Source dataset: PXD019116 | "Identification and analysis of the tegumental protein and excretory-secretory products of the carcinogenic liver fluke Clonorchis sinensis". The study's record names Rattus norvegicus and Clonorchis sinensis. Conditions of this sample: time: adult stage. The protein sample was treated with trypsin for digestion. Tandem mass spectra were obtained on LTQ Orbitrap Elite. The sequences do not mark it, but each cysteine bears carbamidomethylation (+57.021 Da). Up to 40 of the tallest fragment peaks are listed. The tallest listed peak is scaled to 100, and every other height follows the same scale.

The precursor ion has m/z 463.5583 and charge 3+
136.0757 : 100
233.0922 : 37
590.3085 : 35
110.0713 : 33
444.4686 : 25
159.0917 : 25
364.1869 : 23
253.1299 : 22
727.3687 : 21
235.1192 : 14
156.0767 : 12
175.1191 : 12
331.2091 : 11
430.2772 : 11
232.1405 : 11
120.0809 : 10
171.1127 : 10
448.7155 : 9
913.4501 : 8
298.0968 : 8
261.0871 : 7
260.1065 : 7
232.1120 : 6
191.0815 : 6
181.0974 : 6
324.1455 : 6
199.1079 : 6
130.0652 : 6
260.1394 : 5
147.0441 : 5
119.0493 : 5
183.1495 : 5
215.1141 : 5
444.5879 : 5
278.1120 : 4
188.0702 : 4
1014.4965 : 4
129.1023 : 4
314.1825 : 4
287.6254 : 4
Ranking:
- YNPTWHCVVGR	99%
Monoisotopic mass: 1387.6455 Da
Intensity explained: 68%
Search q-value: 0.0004
Taxon: Clonorchis sinensis
Measured neutral mass: 1387.653 Da
Annotation:
136.0757 : 100 [immonium Y]
233.0922 : 37 [n/a]
590.3085 : 35 [y5]
110.0713 : 33 [immonium H]
444.4686 : 25 [n/a]
159.0917 : 25 [immonium W]
364.1869 : 23 [y6²⁺]
253.1299 : 22 [n/a]
727.3687 : 21 [y6]
235.1192 : 14 [n/a]
156.0767 : 12 [n/a]
175.1191 : 12 [y1]
331.2091 : 11 [y3]
430.2772 : 11 [y4]
232.1405 : 11 [y2]
120.0809 : 10 [n/a]
171.1127 : 10 [int. PT-CO]
448.7155 : 9 [y7-NH3²⁺]
913.4501 : 8 [y7]
298.0968 : 8 [int. HC]
261.0871 : 7 [b2-NH3]
260.1065 : 7 [b2-H2O]
232.1120 : 6 [n/a]
191.0815 : 6 [n/a]
181.0974 : 6 [int. PT-H2O]
324.1455 : 6 [int. WH]
199.1079 : 6 [int. PT]
130.0652 : 6 [n/a]
260.1394 : 5 [n/a]
147.0441 : 5 [n/a]
119.0493 : 5 [n/a]
183.1495 : 5 [n/a]
215.1141 : 5 [y2-NH3]
444.5879 : 5 [n/a]
278.1120 : 4 [b2]
188.0702 : 4 [n/a]
1014.4965 : 4 [y8]
129.1023 : 4 [n/a]
314.1825 : 4 [y3-NH3]
287.6254 : 4 [n/a]